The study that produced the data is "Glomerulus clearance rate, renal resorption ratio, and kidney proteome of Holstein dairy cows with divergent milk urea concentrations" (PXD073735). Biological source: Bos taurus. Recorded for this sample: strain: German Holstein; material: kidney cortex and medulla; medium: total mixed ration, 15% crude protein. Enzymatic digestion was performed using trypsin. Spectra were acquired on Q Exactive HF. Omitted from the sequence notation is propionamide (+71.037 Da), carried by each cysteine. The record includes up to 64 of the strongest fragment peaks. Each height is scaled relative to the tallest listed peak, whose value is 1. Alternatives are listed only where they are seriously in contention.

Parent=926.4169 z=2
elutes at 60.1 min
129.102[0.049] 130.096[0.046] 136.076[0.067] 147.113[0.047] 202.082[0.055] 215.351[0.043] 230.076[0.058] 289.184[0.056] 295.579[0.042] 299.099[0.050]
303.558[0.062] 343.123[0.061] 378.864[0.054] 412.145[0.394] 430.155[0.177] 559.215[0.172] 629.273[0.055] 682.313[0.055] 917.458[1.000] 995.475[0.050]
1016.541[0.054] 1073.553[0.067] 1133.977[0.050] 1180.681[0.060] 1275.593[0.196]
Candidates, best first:
1. (+42.01)-ADNSFSDGVPSDSLEAAK 90%
Modifications: acetylation on the N-terminus; Theoretical neutral mass: 1850.8170 Da; Precursor mass error: +1.2 ppm; Explained intensity: 81%; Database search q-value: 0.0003; Organism: Bos taurus; Measured neutral mass: 1850.819 Da
Explained peaks:
  147.113 y1
  289.184 y3
  917.458 y9
  1016.541 y10
  1073.553 y11
  1275.593 y13
  343.123 b3
  430.155 b4
  129.102 y1-H2O
  412.145 b4-H2O
  559.215 b5-H2O
  202.082 internal-NS
  230.076 internal-DN
  629.273 internal-PSDSLE